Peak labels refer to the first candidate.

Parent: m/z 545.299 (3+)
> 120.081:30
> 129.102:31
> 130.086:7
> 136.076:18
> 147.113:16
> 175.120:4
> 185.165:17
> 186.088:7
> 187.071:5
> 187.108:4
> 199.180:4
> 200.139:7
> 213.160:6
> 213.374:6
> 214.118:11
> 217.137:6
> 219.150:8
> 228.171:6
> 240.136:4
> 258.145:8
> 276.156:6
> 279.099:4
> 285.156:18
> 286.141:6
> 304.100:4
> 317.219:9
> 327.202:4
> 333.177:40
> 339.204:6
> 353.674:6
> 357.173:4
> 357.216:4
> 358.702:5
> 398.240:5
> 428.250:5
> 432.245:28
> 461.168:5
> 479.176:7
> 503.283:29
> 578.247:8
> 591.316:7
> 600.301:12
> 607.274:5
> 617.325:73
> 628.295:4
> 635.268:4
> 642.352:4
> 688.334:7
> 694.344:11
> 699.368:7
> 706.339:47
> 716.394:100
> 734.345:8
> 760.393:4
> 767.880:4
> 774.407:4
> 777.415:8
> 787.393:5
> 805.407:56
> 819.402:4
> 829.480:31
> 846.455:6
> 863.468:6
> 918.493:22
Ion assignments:
- y1 +K, 147.113
- y2 +E, 276.156
- y3 +G, 333.177
- y4 +V, 432.245
- y5 +A, 503.283
- y6 +N, 617.325
- y7 +V, 716.394
- y7++, 358.702
- y8 +I, 829.480
- b2 +VK, 228.171
- b3 +E, 357.216
- b4 +A, 428.250
- b5 +Y, 591.316
- b6 +D, 706.339
- b6++, 353.674
- b7 +V, 805.407
- b8 +I, 918.493
- y1-H2O, 129.102
- y1-NH3, 130.086
- y2-H2O, 258.145
- y6-NH3, 600.301
- y7-NH3, 699.368
- b3-H2O, 339.204
- b6-H2O, 688.334
- b7-H2O, 787.393
- b12-H2O++, 642.352
- a7, 777.415
- internal-VI-CO, 185.165
- internal-NA, 186.088
- internal-GE, 187.071
- internal-VI, 213.160
- internal-VN, 214.118
- internal-YD, 279.099
- internal-VNA, 285.156
- internal-VGE, 286.141
- internal-IVN, 327.202
- internal-IVNA, 398.240
- internal-EAYD, 479.176
- imm Y, 136.076
Matches:
- VKEAYDVIVNAVGEK	secure, 99%
Explained intensity: 81%
Backbone bonds with an ion: 13 of 14
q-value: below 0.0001
Order taken from the database: V1-K2

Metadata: The analysed material came from Maribacter sp. MAR_2009_72. Conditions of this sample: strain: MAR_2009_72 (DSM 29384); material: cells; medium: HaHa_100V with 0.3 g/L casamino acids; treatment: galactose; dose: 2 g/L; time: harvest at OD600 0.25. Digestion: trypsin. Instrument: Q Exactive HF, HCD.